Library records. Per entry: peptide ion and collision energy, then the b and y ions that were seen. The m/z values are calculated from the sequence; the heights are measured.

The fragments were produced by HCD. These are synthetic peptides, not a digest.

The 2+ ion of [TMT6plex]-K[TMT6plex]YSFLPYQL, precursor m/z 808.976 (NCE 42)
132.102; 6 = y(1) / 260.160; 10 = y(2) / 423.224; 2 = y(3) / 492.800; 100 = b(4)^2 / 520.277; 4 = y(4) / 549.342; 58 = b(5)^2 / 587.428; 30 = b(1) / 597.868; 4 = b(6)^2 /
679.400; 4 = b(7)^2 / 750.491; 15 = b(2) / 837.523; 30 = b(3) / 984.592; 33 = b(4) / 1097.676; 13 = b(5)

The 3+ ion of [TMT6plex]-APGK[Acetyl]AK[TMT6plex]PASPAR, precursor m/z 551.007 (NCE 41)
172.108; 1 = y(3)^2 / 175.119; 37 = y(1) / 299.669; 2 = y(6)^2 / 301.207; 53 = b(1) / 313.197; 4 = b(4)^2 / 343.209; 8 = y(3) / 348.716; 1 = b(5)^2 / 398.260; 2 = b(2) /
430.241; 5 = y(4) / 455.282; 1 = b(3) / 478.298; 5 = y(7)^2 / 501.278; 3 = y(5) / 513.817; 7 = y(8)^2 / 527.345; 40 = b(6)^2 / 598.331; 33 = y(6) / 598.869; 5 = y(9)^2 /
611.390; 11 = b(8)^2 / 625.387; 7 = b(4) / 627.380; 8 = y(10)^2 / 654.906; 14 = b(9)^2 / 675.906; 100 = y(11)^2 / 696.424; 4 = b(5) / 738.951; 11 = b(11)^2 / 955.589; 3 = y(7) /
1026.626; 3 = y(8) / 1253.753; 2 = y(10)

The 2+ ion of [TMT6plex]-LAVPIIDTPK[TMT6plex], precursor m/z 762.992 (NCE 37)
343.254; 33 = b(1) / 376.276; 17 = y(1) / 414.291; 100 = b(2) / 473.328; 58 = y(2) / 513.360; 75 = b(3) / 574.376; 39 = y(3) / 610.413; 2 = b(4) / 689.403; 11 = y(4) /
723.497; 7 = b(5) / 802.487; 8 = y(5) / 836.581; 2 = b(6) / 915.571; 2 = y(6) / 951.608; 8 = b(7) / 1012.624; 30 = y(7) / 1052.655; 2 = b(8) / 1111.692; 3 = y(8) /
1182.729; 2 = y(9)

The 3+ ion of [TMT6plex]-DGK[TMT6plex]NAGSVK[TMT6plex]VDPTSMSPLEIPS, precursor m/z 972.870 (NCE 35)
203.103; 64 = y(2) / 316.187; 4 = y(3) / 345.197; 14 = b(1) / 472.782; 2 = b(5)^2 / 544.809; 1 = b(7)^2 / 594.343; 2 = b(8)^2 / 759.477; 2 = b(3) / 772.972; 10 = b(9)^2 /
822.506; 8 = b(10)^2 / 880.019; 100 = b(11)^2 / 944.557; 5 = b(5) / 979.070; 5 = b(13)^2 / 1001.578; 2 = b(6) / 1022.586; 7 = b(14)^2 / 1088.106; 10 = b(15)^2 / 1088.610; 9 = b(7) /
1131.622; 21 = b(16)^2 / 1236.690; 6 = b(18)^2 / 1301.212; 13 = b(19)^2 / 1357.754; 2 = b(20)^2 / 1759.032; 1 = b(11)

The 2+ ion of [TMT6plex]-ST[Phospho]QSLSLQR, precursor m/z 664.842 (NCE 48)
175.119; 100 = y(1) / 303.178; 14 = y(2) / 317.202; 25 = b(1) / 416.262; 7 = y(3) / 503.294; 14 = y(4) / 616.378; 11 = y(5) / 703.410; 13 = y(6) / 831.468; 8 = y(7)

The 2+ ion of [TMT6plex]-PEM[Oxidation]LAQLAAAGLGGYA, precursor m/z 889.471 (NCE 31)
253.118; 23 = y(2) / 310.140; 8 = y(3) / 367.161; 12 = y(4) / 456.266; 8 = b(2) / 480.245; 8 = y(5) / 537.267; 15 = y(6) / 603.301; 8 = b(3) / 608.304; 12 = y(7) /
679.341; 4 = y(8) / 716.385; 15 = b(4) / 787.422; 35 = b(5) / 915.481; 100 = b(6) / 1028.565; 42 = b(7) / 1099.602; 54 = b(8) / 1170.639; 54 = b(9) / 1241.676; 38 = b(10) /
1298.698; 27 = b(11) / 1411.782; 4 = b(12)

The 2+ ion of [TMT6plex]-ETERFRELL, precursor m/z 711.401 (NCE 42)
132.102; 16 = y(1) / 245.186; 18 = y(2) / 359.213; 67 = b(1) / 373.206; 16 = b(4)^2 / 417.253; 14 = y(6)^2 / 460.260; 49 = b(2) / 481.775; 18 = y(7)^2 / 524.790; 71 = b(6)^2 /
530.330; 24 = y(4) / 532.298; 31 = y(8)^2 / 589.303; 100 = b(3) / 645.854; 37 = b(8)^2 / 677.398; 27 = y(5) / 745.404; 12 = b(4) / 833.499; 16 = y(6) / 892.473; 18 = b(5) /
1177.616; 10 = b(7)

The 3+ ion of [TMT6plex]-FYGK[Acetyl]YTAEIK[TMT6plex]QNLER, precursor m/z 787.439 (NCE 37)
175.119; 86 = y(1) / 304.162; 10 = y(2) / 377.239; 61 = b(1) / 384.218; 9 = b(4)^2 / 417.246; 8 = y(3) / 508.806; 7 = y(6)^2 / 516.274; 15 = b(6)^2 / 531.289; 12 = y(4) /
540.302; 26 = b(2) / 565.348; 29 = y(7)^2 / 597.323; 14 = b(3) / 629.869; 6 = y(8)^2 / 659.347; 14 = y(5) / 665.388; 10 = y(9)^2 / 715.912; 14 = y(10)^2 / 767.429; 60 = b(4) /
797.444; 10 = y(11)^2 / 851.484; 14 = b(10)^2 / 882.496; 8 = y(12)^2 / 911.007; 23 = y(13)^2 / 915.514; 9 = b(11)^2 / 930.492; 20 = b(5) / 972.535; 12 = b(12)^2 / 992.539; 33 = y(14)^2 /
1016.605; 14 = y(6) / 1029.077; 5 = b(13)^2 / 1031.540; 12 = b(6) / 1093.599; 24 = b(14)^2 / 1102.577; 100 = b(7) / 1129.689; 10 = y(7) / 1231.620; 18 = b(8) / 1258.732; 9 = y(8) /
1329.769; 10 = y(9) / 1344.704; 5 = b(9) / 1430.816; 10 = y(10) / 1593.880; 6 = y(11)

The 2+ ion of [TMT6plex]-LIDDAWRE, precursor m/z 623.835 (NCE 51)
148.060; 5 = y(1) / 281.143; 9 = y(4)^2 / 304.162; 17 = y(2) / 343.254; 83 = b(1) / 456.338; 25 = b(2) / 490.241; 6 = y(3) / 561.278; 34 = y(4) / 571.365; 49 = b(3) /
676.305; 11 = y(5) / 686.392; 100 = b(4) / 757.429; 5 = b(5) / 791.332; 1 = y(6)

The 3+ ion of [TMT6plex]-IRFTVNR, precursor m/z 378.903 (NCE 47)
175.119; 100 = y(1) / 250.181; 38 = b(2)^2 / 289.162; 32 = y(2) / 323.716; 2 = b(3)^2 / 343.254; 50 = b(1) / 374.239; 5 = b(4)^2 / 388.230; 33 = y(3) / 396.727; 2 = y(6)^2 /
489.278; 29 = y(4) / 499.355; 3 = b(2) / 636.346; 17 = y(5)